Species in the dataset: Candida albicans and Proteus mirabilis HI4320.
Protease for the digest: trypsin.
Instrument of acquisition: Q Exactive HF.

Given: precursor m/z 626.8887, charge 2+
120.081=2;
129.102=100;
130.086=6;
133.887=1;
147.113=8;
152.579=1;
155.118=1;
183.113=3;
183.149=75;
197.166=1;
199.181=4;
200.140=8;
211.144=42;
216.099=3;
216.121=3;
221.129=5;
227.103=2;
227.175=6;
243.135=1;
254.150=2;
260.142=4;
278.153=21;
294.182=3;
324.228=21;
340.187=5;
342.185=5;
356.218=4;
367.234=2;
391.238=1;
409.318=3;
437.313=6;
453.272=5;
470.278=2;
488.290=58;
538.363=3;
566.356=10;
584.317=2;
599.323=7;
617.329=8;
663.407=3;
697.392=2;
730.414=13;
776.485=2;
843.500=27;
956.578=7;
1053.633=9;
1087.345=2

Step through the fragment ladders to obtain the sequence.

Given a precursor m/z of 626.8887 and a charge of 2+, the neutral mass equals 1251.763 Da.

y series, reading in from the C-terminus, initial value water plus a proton (19.018):
y1 147.113: +128.095 = K
y2 278.153: +131.040 = M
y3 391.238: +113.085 = L/I
y4 488.290: +97.052 = P
y5 617.329: +129.039 = E
y6 730.414: +113.085 = L/I
y7 843.500: +113.086 = L/I
y8 956.578: +113.078 = L/I
y9 1053.633: +97.055 = P
Gap from the last y ion to MH+: 199.14 = a gap consistent with A + K

Sequence with mass gaps: <199.14>PLLLEPLMK. Leu and Ile weigh the same, so both are written L.

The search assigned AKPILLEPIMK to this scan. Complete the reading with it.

AK weighs 199.132, for the gap of 199.14.
Its calculated mass is 1251.762 Da, and the precursor gives 1251.763.

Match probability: 0.99
Peak assignments:
mz,ion
129.102,y1-H2O
130.086,y1-NH3
147.113,y1
183.113,b2-NH3
200.140,b2
260.142,y2-H2O
278.153,y2
324.228,internal-PIL
340.187,internal-LEP
342.185,internal-PIM
356.218,internal-LLE
391.238,y3
437.313,internal-PILL
453.272,internal-LLEP
470.278,y8-NH3++
488.290,y4
566.356,internal-PILLE
599.323,y5-H2O
617.329,y5
663.407,internal-PILLEP
730.414,y6
843.500,y7
956.578,y8
1053.633,y9